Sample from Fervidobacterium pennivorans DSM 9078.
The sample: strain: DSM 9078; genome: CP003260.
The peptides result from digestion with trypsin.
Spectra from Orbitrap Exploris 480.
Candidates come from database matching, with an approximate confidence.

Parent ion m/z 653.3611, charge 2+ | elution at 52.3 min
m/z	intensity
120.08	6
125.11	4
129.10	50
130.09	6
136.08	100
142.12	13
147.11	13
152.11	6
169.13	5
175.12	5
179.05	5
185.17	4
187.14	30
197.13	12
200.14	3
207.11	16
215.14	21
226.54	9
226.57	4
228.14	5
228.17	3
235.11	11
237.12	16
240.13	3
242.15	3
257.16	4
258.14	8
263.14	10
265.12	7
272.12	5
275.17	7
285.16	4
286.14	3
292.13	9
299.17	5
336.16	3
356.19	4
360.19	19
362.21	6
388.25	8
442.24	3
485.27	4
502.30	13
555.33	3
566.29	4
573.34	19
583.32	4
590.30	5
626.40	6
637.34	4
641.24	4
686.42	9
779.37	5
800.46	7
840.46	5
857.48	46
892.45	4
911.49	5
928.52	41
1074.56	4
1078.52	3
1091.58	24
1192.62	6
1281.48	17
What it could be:
* LTYAGNLANLQK - very strong
Formula: C58H96N16O18 | Theoretical neutral mass: 1304.7089 Da | Mass error: -0.9 ppm | Share of listed intensity explained: 77% | Backbone bonds with an ion: 11 of 11 | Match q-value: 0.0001 | Precursor neutral mass: 1304.708 Da | Stretches of unproven order: none
Matched peaks: [(129.10, "y1-H2O+"), (130.09, "y1-NH3+"), (136.08, "imm(Y)"), (147.11, "y1+"), (187.14, "a2+"), (197.13, "b2-H2O+"), (207.11, "int YA-CO"), (215.14, "b2+"), (235.11, "int YA"), (237.12, "int TY-CO"), (242.15, "int LQ"), (257.16, "y2-H2O+"), (258.14, "y2-NH3+"), (265.12, "int TY"), (275.17, "y2+"), (292.13, "int YAG"), (299.17, "int NLA"), (336.16, "int TYA"), (356.19, "int NLQ"), (360.19, "b3-H2O+"), (388.25, "y3+"), (485.27, "y4-NH3+"), (502.30, "y4+"), (573.34, "y5+"), (686.42, "y6+"), (800.46, "y7+"), (840.46, "y8-NH3+"), (857.48, "y8+"), (911.49, "y9-NH3+"), (928.52, "y9+"), (1074.56, "y10-NH3+"), (1091.58, "y10+"), (1192.62, "y11+")]
Further peaks fit a co-eluting peptide: LNGEIFVNDER/2 at m/z 653.32, with y1+ 175.12, b2+ 228.14, b3+ 285.16, y6+ 779.37, y7+ 892.45, y9+ 1078.52